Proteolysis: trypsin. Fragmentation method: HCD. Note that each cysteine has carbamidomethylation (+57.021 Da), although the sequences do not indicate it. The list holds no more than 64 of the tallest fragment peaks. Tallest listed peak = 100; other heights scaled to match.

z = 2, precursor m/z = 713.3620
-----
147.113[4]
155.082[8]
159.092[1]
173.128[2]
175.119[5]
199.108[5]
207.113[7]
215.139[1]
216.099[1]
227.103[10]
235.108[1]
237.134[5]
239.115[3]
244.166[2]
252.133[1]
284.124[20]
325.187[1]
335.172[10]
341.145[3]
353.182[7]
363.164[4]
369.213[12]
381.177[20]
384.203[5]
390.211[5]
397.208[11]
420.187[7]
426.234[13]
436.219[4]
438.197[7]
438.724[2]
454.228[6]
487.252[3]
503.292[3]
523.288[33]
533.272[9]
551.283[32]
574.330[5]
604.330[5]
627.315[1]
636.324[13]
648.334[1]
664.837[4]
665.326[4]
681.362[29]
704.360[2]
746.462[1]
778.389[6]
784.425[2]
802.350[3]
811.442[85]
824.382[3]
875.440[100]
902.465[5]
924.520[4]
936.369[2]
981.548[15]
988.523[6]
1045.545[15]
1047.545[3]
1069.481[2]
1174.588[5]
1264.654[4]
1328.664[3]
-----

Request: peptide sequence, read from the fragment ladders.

With m/z 713.3620 and charge 2+, the precursor has a neutral mass of 1424.709 Da.

y ions in order from the C-terminus, measured from water plus a proton (19.018):
y1 175.119: +156.101 = R
y? 390.211: +215.092 = a gap consistent with N + T, or Q + S
y? 503.292: +113.081 = L/I
y? 574.330: +71.038 = A
y? 778.389: +204.059 = a gap consistent with G + M(+15.99)
y? 875.440: +97.051 = P
y? 988.523: +113.083 = L/I
y? 1045.545: +57.022 = G
y? 1174.588: +129.043 = E
y? 1328.664: +154.076 = a gap consistent with G + P
Subtract the last y ion from the whole peptide (MH+): 97.05 = P

b ions in order from the N-terminus, measured from a proton (1.007):
b2 155.082: +154.075 = a gap consistent with G + P
b3 252.133: +97.051 = P
b4 381.177: +129.044 = E
b5 438.197: +57.020 = G
b6 551.283: +113.086 = L/I
b7 648.334: +97.051 = P

Given the precursor mass, the b ion at 155.082 and the y ion at 1328.664 break bonds that are 57.02 apart: G

These singly charged ions give only part of the sequence: PGPEGLP[204.059]AL[215.092]R. I and L are not distinguished.

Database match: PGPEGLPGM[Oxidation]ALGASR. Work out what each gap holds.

GM[Oxidation] accounts for the 204.059 gap (calc. 204.057).
GAS accounts for the 215.092 gap (calc. 215.091).
Total: 1424.708 Da calculated, 1424.709 Da from the precursor.

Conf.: secure
Peak annotations:
y9 875.44
y9-CH4SO 811.44
a6 523.29
b6 551.28
prec-CH4SO++ 681.36
b4 381.18
int. GPE 284.12
y11-CH4SO 981.55
y11 1045.55
y13++ 636.32
int. PEGL 397.21
int. PE 227.10
b6-H2O 533.27
b2 155.08
b5 438.20
b5-H2O 420.19
a4 353.18
y8 778.39
y10 988.52
y6 574.33
y4 390.21
y13-CH4SO++ 604.33
y12 1174.59
y1 175.12
int. PE-CO 199.11
y10-CH4SO 924.52
y14++ 664.84
b4-H2O 363.16
int. GPEG 341.15
y14 1328.66
y5 503.29
prec-H2O++ 704.36
b3 252.13
y13-H2O++ 627.32
int. GLPG 325.19
b7 648.33
int. GAS 216.10